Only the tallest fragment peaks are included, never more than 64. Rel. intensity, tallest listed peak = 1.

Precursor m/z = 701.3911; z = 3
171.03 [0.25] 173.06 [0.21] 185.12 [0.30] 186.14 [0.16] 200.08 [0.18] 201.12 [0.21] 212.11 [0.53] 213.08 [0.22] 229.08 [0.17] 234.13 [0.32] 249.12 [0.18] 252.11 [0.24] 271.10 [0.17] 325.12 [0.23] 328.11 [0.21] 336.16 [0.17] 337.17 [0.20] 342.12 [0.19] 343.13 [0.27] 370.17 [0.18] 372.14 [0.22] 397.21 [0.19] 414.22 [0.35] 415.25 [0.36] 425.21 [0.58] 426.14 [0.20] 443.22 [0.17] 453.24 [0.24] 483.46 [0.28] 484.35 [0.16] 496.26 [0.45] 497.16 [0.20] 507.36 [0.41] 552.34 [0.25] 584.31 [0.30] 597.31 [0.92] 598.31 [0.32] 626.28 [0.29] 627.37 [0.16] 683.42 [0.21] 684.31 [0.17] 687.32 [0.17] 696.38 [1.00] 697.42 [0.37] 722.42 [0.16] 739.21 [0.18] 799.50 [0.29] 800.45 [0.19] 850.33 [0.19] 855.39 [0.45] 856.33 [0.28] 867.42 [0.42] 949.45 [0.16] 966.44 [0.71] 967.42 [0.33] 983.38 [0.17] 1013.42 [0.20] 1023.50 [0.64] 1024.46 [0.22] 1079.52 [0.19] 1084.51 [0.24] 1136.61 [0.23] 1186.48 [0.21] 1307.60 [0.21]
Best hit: DK[Label:13C(6)15N(2)]YPNLQVIGGNVVTAAQAK[Label:13C(6)15N(2)], probability 99%
PTMs: a heavy SILAC label on K2 and a heavy SILAC label on K20; Mass error: +0.6 ppm; Intensity explained: 50%; Protein: Inosine-5'-monophosphate dehydrogenase 2 (IMPDH2, P12268); Order not shown by the fragments: D1-K2, P4-N5, V8-I9, G10-N12, A17-K20
Fragment annotation:
y(4) 425.21
y(5) +A 496.26
y(6) +T 597.31
y(7) +V 696.38
y(11) 1023.50
b(2) +DK[Label:13C(6)15N(2)] 252.11
b(3) +Y 415.25
b(5) +PN 626.28
b(6)^2+ +L 370.17
b(7) +Q 867.42
b(9) +VI 1079.52
b(12) +GGN 1307.60
y(3)-H2O 336.16
y(3)-NH3 337.17
b(2)-H2O 234.13
b(3)-H2O 397.21
b(6)-NH3 722.42
y(15)^2+ or b(6) 739.21
b(8)-NH3 or y(10)-NH3 949.45
b(8) or y(10) 966.44
y(12) or b(10) 1136.61
y(4) isotope 426.14
y(5) isotope 497.16
y(6) isotope 598.31
y(7) isotope 697.42
y(11) isotope 1024.46

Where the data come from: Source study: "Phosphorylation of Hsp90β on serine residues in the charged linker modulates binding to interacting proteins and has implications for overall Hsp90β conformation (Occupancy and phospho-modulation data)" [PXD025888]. In terms of species, the sample is from Homo sapiens. The instrument was Orbitrap Fusion. Fragments were measured at unit resolution, so match them within 0.5 m/z.